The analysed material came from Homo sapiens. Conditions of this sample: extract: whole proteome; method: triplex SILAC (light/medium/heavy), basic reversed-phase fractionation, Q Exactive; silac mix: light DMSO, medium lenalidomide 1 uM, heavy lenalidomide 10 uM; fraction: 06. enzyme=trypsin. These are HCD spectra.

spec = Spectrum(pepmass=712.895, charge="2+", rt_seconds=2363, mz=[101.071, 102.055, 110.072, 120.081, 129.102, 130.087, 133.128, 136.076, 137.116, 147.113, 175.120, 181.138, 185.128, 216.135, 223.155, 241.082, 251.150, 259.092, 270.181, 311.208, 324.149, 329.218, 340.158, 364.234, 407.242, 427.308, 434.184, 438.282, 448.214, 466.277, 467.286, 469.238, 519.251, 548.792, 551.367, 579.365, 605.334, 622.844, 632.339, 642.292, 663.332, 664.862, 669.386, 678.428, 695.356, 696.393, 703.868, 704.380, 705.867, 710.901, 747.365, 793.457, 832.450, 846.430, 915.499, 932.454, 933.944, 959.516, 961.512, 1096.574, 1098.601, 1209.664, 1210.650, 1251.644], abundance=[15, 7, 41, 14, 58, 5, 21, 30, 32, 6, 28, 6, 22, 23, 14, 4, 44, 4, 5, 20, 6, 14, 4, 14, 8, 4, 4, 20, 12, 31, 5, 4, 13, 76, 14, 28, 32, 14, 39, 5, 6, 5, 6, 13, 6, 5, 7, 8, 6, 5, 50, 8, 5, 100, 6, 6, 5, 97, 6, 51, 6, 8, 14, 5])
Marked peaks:
m/z 175.12: y1 +R
m/z 448.21: y4 +GSE
m/z 519.25: y5 +A
m/z 632.34: y6 +L
m/z 747.37: y7 +D
m/z 846.43: y8 +V
m/z 959.52: y9 +L
m/z 1096.57: y10 +H
m/z 548.79: y10(2+)
m/z 1209.66: y11 +L
m/z 605.33: y11(2+)
m/z 669.39: y12(2+) +K
m/z 216.14: b2 +SK
m/z 329.22: b3 +L
m/z 466.28: b4 +H
m/z 579.37: b5 +L
m/z 678.43: b6 +V
m/z 793.46: b7 +D
m/z 311.21: b3-18
m/z 438.28: a4
m/z 551.37: a5
m/z 704.38: parent-17(2+)
m/z 185.13: int LA
m/z 223.16: int LH-28
m/z 251.15: int LH
m/z 364.23: int LHL
m/z 102.06: E immonium
m/z 110.07: H immonium
Ranked matches:
  SKLHLVDLAGSER, probability 80%
  SKIHLVDLAGSER, probability 20%
Mass alone cannot separate the I and L versions.
Precursor neutral mass: 1423.775 Da